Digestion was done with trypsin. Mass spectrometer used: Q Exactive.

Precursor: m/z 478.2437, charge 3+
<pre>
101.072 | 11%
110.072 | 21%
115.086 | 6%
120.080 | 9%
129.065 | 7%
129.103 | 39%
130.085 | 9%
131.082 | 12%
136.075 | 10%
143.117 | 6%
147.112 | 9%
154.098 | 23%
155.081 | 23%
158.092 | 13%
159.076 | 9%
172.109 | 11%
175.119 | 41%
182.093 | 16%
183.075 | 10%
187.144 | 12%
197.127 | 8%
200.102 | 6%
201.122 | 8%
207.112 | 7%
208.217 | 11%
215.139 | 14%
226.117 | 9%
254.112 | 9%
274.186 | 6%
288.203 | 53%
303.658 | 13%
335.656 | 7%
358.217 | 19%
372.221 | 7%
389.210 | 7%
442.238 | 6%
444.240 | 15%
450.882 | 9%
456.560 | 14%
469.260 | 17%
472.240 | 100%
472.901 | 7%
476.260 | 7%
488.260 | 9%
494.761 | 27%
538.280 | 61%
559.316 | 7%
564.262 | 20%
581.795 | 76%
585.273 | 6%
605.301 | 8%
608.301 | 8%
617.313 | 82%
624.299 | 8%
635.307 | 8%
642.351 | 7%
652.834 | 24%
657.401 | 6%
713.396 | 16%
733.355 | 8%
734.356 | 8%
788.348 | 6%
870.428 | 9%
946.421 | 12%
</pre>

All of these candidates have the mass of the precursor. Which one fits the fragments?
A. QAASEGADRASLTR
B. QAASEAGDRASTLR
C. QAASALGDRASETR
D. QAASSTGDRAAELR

D - QAASSTGDRAAELR. Ion matches (b and y): 6 for A, 7 for B, 7 for C and 11 for D.

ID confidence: very strong
Peak annotations: a_1+ 101.072, int(AS-CO) 131.082, y_1-NH3+ 158.092, int(AS) 159.076, a_2+ 172.109, y_1+ 175.119, b_2-H2O+ 182.093, b_2-NH3+ 183.075, b_2+ 200.102, b_3-NH3+ 254.112, y_2+ 288.203, y_6++ 358.217, y_8++ 444.240, precursor-H2O+++ 472.240, y_9++ 494.761, y_10++ 538.280, y_5+ 559.316, b_12-H2O++ 564.262, y_11++ 581.795, b_7-H2O+ 585.273, y_12-H2O++ 608.301, y_12++ 617.313, y_13++ 652.834